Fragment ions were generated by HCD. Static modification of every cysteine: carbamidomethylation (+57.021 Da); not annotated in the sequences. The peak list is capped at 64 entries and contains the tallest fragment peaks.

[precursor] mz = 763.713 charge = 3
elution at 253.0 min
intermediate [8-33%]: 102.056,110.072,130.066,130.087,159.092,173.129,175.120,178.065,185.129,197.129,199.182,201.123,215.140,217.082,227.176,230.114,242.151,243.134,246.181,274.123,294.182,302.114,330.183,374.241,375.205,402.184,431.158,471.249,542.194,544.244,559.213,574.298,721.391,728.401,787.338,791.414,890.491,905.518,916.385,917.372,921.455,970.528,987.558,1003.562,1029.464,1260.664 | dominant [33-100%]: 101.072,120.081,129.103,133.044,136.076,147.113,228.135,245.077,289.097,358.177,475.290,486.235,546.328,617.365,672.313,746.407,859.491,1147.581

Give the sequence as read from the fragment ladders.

Precursor (3+) at m/z 763.713: neutral mass 2288.117 Da.

Stepping through the y ions from the C-terminus, beginning from water plus a proton (19.018):
y1 147.113: +128.095 = K
y2 246.181: +99.068 = V
y3 374.241: +128.060 = Q
y4 475.290: +101.049 = T
y5 546.328: +71.038 = A
y6 617.365: +71.037 = A
y7 746.407: +129.042 = E
y8 859.491: +113.084 = L/I
y9 987.558: +128.067 = Q
y10 1147.581: +160.023 = C(+57.02)
y11 1260.664: +113.083 = L/I
Intact peptide (MH+) less the final y ion: 1028.46 = an unassigned stretch

Stepping through the b ions from the N-terminus, beginning from a proton (1.007):
b(n) 358.177: +357.170 = an unassigned stretch
b(n) 486.235: +128.058 = Q
b(n) 672.313: +186.078 = W
b(n) 787.338: +115.025 = D
b(n) 916.385: +129.047 = E
b(n) 1029.464: +113.079 = L/I

From these steps alone: [357.170]QWDELLCQLEAATQVK. Read L as L or I.

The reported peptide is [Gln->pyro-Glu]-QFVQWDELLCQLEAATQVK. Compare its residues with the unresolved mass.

The gap of 357.170 is [Gln->pyro-Glu]-QFV, calculated 357.169.
Its calculated mass is 2288.115 Da, and the precursor gives 2288.117.

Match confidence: 99%
Peak annotations:
147.113  y1
246.181  y2
374.241  y3
475.290  y4
546.328  y5
617.365  y6
746.407  y7
859.491  y8
987.558  y9
1147.581  y10
574.298  y10²⁺
1260.664  y11
358.177  b3
486.235  b4
672.313  b5
787.338  b6
916.385  b7
1029.464  b8
129.103  y1-H2O
130.087  y1-NH3
728.401  y7-H2O
970.528  y9-NH3
330.183  a3
199.182  internal LL-CO
215.140  internal EL-CO
217.082  internal DE-CO
227.176  internal LL
228.135  internal VQ
230.114  internal TQ
242.151  internal QL
243.134  internal EL
245.077  internal DE
274.123  internal LC
289.097  internal CQ
302.114  internal WD
375.205  internal FVQ
402.184  internal LCQ
431.158  internal WDE
471.249  internal DELL
544.244  internal WDEL
559.213  internal QWDE
101.072  imm. Q
102.056  imm. E
120.081  imm. F
133.044  imm. C(cam)
159.092  imm. W